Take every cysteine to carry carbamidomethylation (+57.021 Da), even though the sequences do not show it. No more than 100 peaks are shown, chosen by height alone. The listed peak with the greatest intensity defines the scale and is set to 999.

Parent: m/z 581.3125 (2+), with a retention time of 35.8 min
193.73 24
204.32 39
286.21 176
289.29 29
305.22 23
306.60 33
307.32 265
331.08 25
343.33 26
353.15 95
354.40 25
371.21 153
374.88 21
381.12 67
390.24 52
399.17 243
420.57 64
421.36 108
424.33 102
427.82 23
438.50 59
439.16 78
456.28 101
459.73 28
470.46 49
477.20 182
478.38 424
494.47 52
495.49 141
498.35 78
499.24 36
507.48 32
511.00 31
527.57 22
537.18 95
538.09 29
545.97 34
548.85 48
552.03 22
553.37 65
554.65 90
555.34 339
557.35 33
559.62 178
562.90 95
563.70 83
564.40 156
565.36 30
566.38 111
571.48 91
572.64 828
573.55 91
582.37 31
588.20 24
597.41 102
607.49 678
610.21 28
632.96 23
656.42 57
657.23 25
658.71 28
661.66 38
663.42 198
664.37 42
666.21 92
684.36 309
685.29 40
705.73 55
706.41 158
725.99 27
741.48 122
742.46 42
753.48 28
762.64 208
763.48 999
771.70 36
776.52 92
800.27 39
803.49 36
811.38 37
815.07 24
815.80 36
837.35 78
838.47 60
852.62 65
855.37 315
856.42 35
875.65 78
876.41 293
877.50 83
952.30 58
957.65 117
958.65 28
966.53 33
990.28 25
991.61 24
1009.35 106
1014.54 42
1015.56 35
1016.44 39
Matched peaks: 286.21 = b3, 307.32 = y3, 371.21 = a4, 399.17 = b4, 421.36 = y4, 456.28 = b5, 478.38 = y5, 495.49 = y10²⁺, 555.34 = b6, 572.64 = prec-H2O²⁺, 607.49 = y6, 684.36 = b7, 685.29 = b7 13C, 706.41 = y7, 741.48 = b8, 742.46 = b8 13C, 763.48 = y8, 855.37 = b9, 856.42 = b9 13C, 876.41 = y9, 877.50 = y9 13C, 991.61 = b11-H2O, 1009.35 = b11
Putative IDs:
* GDIIGVEGNPGK[+6.0201], probability 99%
Modified residues: a heavy SILAC label on K12; Elemental formula: C43[13C]6H82N14O18; Theoretical neutral mass: 1160.6133 Da; Mass error: -2.4 ppm; Cleavages seen: 9 of 11; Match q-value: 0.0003; Protein match: Lysine--tRNA ligase (Kars1, Q99MN1); Residues: 177-188; Species: Mus musculus; Residues whose order the peaks leave open: G1-D2, P10-G11

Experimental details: The sample is from Mus musculus. Experimental condition: strain: TtT/GF; material: cultured cells; silac mix: vehicle (light) and SB431542 TGFβ receptor I inhibitor (heavy); fraction: fraction 2. Proteolytic enzyme: trypsin. The data come from LTQ Orbitrap. Fragments were measured at unit resolution, so match them within 0.5 m/z.